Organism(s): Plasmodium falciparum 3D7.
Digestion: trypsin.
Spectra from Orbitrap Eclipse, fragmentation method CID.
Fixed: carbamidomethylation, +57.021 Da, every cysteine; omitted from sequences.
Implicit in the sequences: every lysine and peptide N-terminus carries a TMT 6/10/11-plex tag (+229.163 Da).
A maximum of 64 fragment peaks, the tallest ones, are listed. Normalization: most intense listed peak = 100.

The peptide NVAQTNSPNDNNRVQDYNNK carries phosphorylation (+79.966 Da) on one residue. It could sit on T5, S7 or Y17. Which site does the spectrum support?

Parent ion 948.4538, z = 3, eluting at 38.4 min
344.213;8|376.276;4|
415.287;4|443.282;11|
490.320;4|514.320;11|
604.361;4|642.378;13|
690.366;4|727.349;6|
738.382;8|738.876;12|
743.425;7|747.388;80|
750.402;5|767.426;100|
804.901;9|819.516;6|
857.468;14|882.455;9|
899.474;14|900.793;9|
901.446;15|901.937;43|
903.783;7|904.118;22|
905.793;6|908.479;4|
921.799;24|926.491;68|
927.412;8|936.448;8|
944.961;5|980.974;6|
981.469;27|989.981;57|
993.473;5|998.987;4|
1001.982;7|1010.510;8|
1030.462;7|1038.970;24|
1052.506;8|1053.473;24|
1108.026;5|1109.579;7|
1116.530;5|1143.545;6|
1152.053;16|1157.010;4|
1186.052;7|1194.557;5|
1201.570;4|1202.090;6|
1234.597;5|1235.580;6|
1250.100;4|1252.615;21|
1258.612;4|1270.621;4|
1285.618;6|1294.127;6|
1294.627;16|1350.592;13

Placement on S7 fits b5 at 743.425 and b6 at 857.468; placement on T5 does not. A modification at S7 accounts for y10^2 at 747.388, y4 at 767.426 and b16^2 at 1038.970, whereas one at Y17 does not. Localized to S7: NVAQTNS(ph)PNDNNRVQDYNNK.

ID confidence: very high
Annotated peaks:
b1: 344.213
y1: 376.276
a2: 415.287
b2: 443.282
y2: 490.320
b3: 514.320
y3: 604.361
b4: 642.378
y9^2: 690.366
y10-H2O^2: 738.382
y10-NH3^2: 738.876
b5: 743.425
y10^2: 747.388
y4-NH3: 750.402
y4: 767.426
y11^2: 804.901
b6: 857.468
y5: 882.455
y13-H2O^2: 901.446
y13-NH3^2: 901.937
b7-H3PO4: 926.491
y14-H3PO4^2: 944.961
b16-H3PO4^2: 989.981
y15-H3PO4^2: 1001.982
y6: 1010.510
b16-NH3^2: 1030.462
b16^2: 1038.970
y16-H3PO4^2: 1052.506
y7: 1109.579
y17-H3PO4^2: 1116.530
y18-H3PO4^2: 1152.053
y17-NH3^2: 1157.010
b10-H3PO4: 1252.615
b10: 1350.592